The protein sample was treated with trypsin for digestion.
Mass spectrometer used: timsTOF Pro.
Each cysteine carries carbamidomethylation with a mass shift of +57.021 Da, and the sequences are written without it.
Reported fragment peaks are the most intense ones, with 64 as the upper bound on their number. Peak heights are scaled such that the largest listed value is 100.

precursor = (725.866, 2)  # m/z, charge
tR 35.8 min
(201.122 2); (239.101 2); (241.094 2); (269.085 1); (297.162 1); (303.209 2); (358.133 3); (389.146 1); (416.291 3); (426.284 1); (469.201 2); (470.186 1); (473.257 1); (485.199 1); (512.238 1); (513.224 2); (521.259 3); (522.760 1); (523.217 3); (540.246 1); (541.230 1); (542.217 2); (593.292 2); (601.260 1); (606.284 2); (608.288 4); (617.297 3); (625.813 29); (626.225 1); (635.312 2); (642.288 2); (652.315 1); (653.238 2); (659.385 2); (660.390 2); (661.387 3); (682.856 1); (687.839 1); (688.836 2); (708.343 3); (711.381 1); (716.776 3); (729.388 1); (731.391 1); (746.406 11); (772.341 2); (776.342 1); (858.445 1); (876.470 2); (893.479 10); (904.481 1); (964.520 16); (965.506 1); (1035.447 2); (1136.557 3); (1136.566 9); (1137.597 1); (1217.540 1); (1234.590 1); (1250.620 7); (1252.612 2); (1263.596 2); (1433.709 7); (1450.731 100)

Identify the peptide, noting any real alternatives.
1. SINGDAFSNEIKR [99%]

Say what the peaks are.
y2 +KR 303.209 | y3 +I 416.291 | y5 +NE 659.385 | y6 +S 746.406 | y7 +F 893.479 | y8 +A 964.520 | y10 +GD 1136.566 | y11 +N 1250.620 | y11 2+ 625.813 | b2 +SI 201.122 | b10 1035.447 | y6-NH3 729.388 | y7-NH3 876.470 | y11-NH3 2+ 617.297 | b5-H2O 469.201 | b5-NH3 470.186 | b6-H2O 540.246 | b6-NH3 541.230 | p 1450.731 | internal NGDA 358.133

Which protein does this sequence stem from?
Enoyl-[acyl-carrier-protein] reductase [NADH] (fabV, A5FE91), residues 106 to 118.

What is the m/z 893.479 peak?
m/z 893.479 is identified as y7, representing the last 7 residues (FSNEIKR), charge 1+.

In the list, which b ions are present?
b2 and b10.